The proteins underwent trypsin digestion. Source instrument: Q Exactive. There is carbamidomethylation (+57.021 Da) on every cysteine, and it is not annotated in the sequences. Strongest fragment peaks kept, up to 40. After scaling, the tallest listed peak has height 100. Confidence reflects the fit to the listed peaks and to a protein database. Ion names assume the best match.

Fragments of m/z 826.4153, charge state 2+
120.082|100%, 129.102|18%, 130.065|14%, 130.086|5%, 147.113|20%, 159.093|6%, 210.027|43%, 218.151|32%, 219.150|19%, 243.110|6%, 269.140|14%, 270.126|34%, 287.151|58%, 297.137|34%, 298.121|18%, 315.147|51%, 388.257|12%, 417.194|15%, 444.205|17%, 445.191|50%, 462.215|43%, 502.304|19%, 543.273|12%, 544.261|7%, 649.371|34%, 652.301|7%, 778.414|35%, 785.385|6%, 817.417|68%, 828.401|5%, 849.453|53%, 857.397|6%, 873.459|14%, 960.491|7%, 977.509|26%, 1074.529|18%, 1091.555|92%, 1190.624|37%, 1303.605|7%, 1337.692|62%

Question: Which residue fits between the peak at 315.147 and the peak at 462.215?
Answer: The separation is 147.068, consistent with phenylalanine (F) at residue mass 147.068.

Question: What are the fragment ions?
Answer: y1+ +K (147.11), y2+ +A (218.15), y4+ +GI (388.26), y5+ +N (502.30), y6+ +F (649.37), y7+ +E (778.41), y8+ +A (849.45), y9+ +Q (977.51), y10+ +N (1091.56), y11+ +V (1190.62), y12+ +F (1337.69), b2+ +QW (315.15), b3+ +F (462.22), y1-H2O+ (129.10), y1-NH3+ (130.09), y9-NH3+ (960.49), y10-NH3+ (1074.53), b2-H2O+ (297.14), b2-NH3+ (298.12), b3-H2O+ (444.21), b3-NH3+ (445.19), b4-H2O+ (543.27), b4-NH3+ (544.26), b6-H2O+ (785.39), b7-NH3+ (857.40), b11-H2O+ (1303.61), a2+ (287.15), parent-H2O++ (817.42), NQ internal (243.11), imm(F) (120.08), imm(W) (159.09)

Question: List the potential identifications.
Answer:
- QWFVNQAEFNGIAK (99%)

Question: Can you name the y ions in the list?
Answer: y1, y2, y4, y5, y6, y7, y8, y9, y10, y11 and y12.